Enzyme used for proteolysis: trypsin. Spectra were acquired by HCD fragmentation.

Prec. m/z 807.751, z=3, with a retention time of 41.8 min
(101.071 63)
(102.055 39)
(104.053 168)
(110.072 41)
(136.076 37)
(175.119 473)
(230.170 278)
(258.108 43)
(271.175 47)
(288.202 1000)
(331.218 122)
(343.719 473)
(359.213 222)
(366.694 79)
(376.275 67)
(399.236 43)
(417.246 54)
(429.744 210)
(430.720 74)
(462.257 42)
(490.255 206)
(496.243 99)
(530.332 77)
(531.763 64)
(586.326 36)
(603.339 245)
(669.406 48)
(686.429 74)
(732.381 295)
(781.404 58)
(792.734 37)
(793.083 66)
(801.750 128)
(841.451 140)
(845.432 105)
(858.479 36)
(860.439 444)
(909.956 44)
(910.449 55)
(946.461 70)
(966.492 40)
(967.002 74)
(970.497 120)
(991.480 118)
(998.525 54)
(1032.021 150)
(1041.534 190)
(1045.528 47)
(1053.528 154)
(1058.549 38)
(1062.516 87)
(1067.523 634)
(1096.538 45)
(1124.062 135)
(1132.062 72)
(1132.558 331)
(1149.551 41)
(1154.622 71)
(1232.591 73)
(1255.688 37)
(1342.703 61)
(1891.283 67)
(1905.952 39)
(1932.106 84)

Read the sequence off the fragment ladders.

The precursor appears at m/z 807.751 with charge 3+; its neutral mass is 2420.231 Da.

y ions: C-terminus first, starting mass water plus a proton (19.018):
y1 175.119: +156.101 = R
y2 288.202: +113.083 = L/I
y3 417.246: +129.044 = E
y4 530.332: +113.086 = L/I
y5 686.429: +156.097 = R
y7 858.479: +172.050 = tentatively D + G, order unknown
How far from the last y ion to MH+? 1562.76 = a stretch of undetermined residues

b series from the N-terminal end, starting value H+ (1.007):
b1 359.213: +358.206 = E with the terminal +229.16
b2 490.255: +131.042 = M
b3 603.339: +113.084 = L/I
b4 732.381: +129.042 = E
b5 860.439: +128.058 = Q
b6 991.480: +131.041 = M
b7 1062.516: +71.036 = A
b8 1149.551: +87.035 = S

From b 1149.551, y 858.479 and the neutral mass: 414.22 = a stretch of undetermined residues

The steps fix [TMT6plex]-EMLEQMAS<414.22><172.050>RLELR, where a mass stands for residues that they leave open. Read L as L or I.

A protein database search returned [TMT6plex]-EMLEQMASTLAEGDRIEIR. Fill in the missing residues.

TLAE accounts for the 414.22 gap (calc. 414.211).
GD accounts for the 172.050 gap (calc. 172.048).
Whole peptide: calculated 2420.224 Da, measured 2420.231.

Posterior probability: 99%
Ion assignments: 175.119: y1; 288.202: y2; 417.246: y3; 530.332: y4; 686.429: y5; 343.719: y5++; 858.479: y7; 429.744: y7++; 586.326: y10++; 781.404: y14++; 845.432: y15++; 909.956: y16++; 966.492: y17++; 1032.021: y18++; 359.213: b1; 490.255: b2; 603.339: b3; 732.381: b4; 860.439: b5; 991.480: b6; 1062.516: b7; 1149.551: b8; 946.461: b15++; 1067.523: b17++; 1124.062: b18++; 271.175: y2-NH3; 399.236: y3-H2O; 669.406: y5-NH3; 841.451: y7-NH3; 970.497: y8-NH3; 1041.534: y9-NH3; 1154.622: y10-NH3; 1342.703: y12-NH3; 1232.591: b9-H2O; 331.218: a1; 462.257: a2; 801.750: precursor-H2O+++; 258.108: int. EQ; 101.071: imm. Q; 102.055: imm. E; 104.053: imm. M; 230.170: tag ion; 967.002: y17++ isotope